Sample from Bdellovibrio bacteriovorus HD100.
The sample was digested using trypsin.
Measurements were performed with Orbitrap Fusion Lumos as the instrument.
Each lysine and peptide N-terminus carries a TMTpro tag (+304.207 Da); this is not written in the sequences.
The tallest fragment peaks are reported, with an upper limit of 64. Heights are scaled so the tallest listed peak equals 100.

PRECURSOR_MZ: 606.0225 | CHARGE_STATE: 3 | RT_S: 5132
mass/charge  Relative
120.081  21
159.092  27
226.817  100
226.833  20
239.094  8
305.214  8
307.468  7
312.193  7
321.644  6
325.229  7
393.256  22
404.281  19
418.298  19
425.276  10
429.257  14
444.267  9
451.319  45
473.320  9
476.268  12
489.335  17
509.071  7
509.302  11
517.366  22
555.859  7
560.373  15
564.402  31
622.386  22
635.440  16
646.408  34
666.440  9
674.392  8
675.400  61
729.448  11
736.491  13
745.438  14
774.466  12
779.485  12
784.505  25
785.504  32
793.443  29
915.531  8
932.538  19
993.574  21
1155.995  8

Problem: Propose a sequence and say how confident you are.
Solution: VLEM[+15.9949]WTTALK (confidence 0.99)

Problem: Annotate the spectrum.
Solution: 451.319 y1 +K, 564.402 y2 +L, 635.440 y3 +A, 736.491 y4 +T, 404.281 b1 +V, 517.366 b2 +L, 646.408 b3 +E, 793.443 b4 +M[+15.9949], 729.448 b4-CH4SO, 915.531 b5-CH4SO, 159.092 imm W, 305.214 tag ion